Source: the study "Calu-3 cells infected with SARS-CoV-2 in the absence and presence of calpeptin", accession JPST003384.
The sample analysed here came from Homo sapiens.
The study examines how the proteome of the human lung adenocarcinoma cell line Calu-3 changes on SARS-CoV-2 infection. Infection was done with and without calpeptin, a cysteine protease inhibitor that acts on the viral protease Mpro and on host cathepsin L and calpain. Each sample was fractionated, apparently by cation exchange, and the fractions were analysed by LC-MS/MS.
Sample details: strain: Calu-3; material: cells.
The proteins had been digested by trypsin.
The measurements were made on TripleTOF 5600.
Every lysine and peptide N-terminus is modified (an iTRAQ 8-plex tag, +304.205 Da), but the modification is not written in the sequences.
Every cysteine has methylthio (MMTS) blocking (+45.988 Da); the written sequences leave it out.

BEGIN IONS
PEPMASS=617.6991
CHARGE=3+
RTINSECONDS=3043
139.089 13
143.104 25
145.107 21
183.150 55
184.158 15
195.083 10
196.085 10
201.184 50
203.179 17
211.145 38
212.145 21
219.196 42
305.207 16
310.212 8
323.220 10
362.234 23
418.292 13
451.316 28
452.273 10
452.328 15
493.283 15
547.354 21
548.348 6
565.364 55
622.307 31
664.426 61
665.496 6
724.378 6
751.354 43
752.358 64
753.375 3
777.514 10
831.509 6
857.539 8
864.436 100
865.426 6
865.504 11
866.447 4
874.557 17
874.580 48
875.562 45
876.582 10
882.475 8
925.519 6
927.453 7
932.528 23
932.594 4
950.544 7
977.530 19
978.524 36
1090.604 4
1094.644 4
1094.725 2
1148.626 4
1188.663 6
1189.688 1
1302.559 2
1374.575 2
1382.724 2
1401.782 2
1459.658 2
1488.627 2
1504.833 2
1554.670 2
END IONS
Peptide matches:
1) GMEELIPLVNK (secure)
Mods: only the fixed ones; Calculated monoisotopic mass: 1850.0797 Da; Mass error: -2.3 ppm; Bonds covered: 10 of 10; Taxon: Homo sapiens; Neutral mass: 1850.075 Da; Residues the ladder does not order: none
What each peak is:
b5: 864.436
y3: 664.426
y2: 565.364
b4: 751.354
b3: 622.307
y1: 451.316
b1: 362.234
b6: 977.530
y5: 874.557
b2: 493.283
y4: 777.514
internal-PLV: 310.212
y5-NH3: 857.539